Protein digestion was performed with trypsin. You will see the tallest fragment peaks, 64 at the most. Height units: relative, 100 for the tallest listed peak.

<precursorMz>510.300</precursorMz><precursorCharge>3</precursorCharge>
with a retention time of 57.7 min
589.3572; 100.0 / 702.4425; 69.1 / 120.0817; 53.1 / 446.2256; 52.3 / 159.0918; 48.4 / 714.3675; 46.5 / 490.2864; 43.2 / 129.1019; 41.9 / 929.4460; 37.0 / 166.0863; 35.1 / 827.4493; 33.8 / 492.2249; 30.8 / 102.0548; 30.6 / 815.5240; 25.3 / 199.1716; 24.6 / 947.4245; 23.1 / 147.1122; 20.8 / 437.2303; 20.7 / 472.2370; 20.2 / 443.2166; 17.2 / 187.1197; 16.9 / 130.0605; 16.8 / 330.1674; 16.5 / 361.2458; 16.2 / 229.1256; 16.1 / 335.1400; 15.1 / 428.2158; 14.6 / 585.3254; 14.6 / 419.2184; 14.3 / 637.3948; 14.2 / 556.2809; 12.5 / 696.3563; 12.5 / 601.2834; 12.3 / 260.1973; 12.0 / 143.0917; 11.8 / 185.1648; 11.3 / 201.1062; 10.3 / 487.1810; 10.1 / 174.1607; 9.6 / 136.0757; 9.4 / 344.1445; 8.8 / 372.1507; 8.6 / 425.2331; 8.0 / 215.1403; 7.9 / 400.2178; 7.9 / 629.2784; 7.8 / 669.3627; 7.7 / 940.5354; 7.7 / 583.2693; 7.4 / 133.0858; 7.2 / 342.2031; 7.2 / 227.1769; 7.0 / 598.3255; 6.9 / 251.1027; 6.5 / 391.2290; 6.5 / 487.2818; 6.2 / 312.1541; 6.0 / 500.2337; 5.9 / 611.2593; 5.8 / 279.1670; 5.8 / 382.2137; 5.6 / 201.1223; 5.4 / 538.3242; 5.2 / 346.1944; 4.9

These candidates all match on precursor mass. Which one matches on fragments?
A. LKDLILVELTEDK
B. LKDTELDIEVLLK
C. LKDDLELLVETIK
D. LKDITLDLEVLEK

C, LKDDLELLVETIK. Counting the matched b and y ions gives 2 for A, 2 for B, 12 for C and 1 for D.

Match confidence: confident, 99%
Fragment assignments:
m/z 147.1122: y1 +K
m/z 260.1973: y2 +I
m/z 361.2458: y3 +T
m/z 490.2864: y4 +E
m/z 589.3572: y5 +V
m/z 702.4425: y6 +L
m/z 815.5240: y7 +L
m/z 472.2370: b4
m/z 585.3254: b5 +L
m/z 714.3675: b6 +E
m/z 827.4493: b7 +L
m/z 940.5354: b8 +L
m/z 129.1019: y1-H2O
m/z 696.3563: b6-H2O
m/z 312.1541: internal VET-H2O
m/z 330.1674: internal VET
m/z 342.2031: internal LVE
m/z 344.1445: internal DDL
m/z 102.0548: Imm-E